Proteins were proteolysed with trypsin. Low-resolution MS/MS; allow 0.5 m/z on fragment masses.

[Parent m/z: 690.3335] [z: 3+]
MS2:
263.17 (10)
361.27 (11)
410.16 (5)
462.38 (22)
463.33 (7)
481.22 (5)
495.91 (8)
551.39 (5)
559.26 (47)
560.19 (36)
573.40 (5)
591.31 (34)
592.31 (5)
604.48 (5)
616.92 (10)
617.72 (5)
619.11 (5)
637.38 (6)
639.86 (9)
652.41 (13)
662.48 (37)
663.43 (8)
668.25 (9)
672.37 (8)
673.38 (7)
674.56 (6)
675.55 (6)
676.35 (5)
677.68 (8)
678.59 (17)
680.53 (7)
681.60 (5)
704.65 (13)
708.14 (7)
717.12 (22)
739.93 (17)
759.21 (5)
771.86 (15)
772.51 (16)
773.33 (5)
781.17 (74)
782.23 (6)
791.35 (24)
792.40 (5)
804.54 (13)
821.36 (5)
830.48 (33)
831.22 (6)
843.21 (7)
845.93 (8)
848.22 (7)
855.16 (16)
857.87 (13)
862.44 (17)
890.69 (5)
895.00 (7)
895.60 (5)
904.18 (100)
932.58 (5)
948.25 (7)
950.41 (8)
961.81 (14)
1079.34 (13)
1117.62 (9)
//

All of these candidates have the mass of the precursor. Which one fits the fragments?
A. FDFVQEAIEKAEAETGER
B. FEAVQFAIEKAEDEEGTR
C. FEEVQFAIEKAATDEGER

Option A. Matches (b and y ions) = 27 for A, 8 for B and 5 for C.

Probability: 99%
Peak identities:
mz,ion
263.17,b2
361.27,y3
410.16,b3
462.38,y4
463.33,y4 isotope
495.91,y9++
573.40,y5-H2O
591.31,y5
592.31,y5 isotope
604.48,b10++
616.92,y11++
637.38,b5
639.86,b11++
652.41,y12++
662.48,y6
663.43,y6 isotope
704.65,b12++
717.12,y13++
739.93,b13++
781.17,y14++
791.35,y7
792.40,y7 isotope
804.54,b14++
830.48,y15++
855.16,b15++
862.44,y8
895.00,y16-H2O++
904.18,y16++
932.58,b8-H2O
950.41,b8
961.81,y17++